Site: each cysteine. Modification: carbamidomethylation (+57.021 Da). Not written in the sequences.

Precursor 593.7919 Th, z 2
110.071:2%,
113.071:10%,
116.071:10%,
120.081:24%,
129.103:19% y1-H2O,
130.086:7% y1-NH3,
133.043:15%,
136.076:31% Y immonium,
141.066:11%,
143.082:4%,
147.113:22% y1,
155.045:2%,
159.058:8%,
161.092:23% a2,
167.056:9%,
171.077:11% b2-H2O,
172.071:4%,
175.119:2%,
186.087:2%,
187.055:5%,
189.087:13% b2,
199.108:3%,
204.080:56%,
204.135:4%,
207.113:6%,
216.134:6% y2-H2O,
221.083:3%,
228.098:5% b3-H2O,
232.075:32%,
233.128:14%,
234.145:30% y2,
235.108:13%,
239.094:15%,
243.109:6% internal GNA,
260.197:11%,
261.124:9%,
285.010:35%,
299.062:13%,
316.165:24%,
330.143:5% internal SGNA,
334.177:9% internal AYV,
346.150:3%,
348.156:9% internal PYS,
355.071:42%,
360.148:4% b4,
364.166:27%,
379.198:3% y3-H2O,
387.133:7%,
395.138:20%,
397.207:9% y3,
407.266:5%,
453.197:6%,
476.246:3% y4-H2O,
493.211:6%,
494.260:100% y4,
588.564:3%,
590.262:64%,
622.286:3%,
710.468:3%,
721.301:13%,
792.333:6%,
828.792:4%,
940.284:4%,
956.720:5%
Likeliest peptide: TSGNAYVPYSK
Confidence in the match: 99%
PTMs: none
Theoretical neutral mass: 1185.5666 Da
Cleavages seen: 6 of 10
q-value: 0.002
Stretches of unproven order: T1-S2, G3-N4, A5-V7
Likely co-fragmented peptide: CAYAMPECGK, charge 2, m/z 593.74; its peaks: y2 (204.135), b2 (232.075), y3 (364.166), b3 (395.138), y4 (493.211), y5 (590.262), y6 (721.301), y7 (792.333)

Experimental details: Recorded for this sample: organism: Treponema pedis; material: cell pellet. The enzyme used for digestion was trypsin. The instrument used was Q Exactive.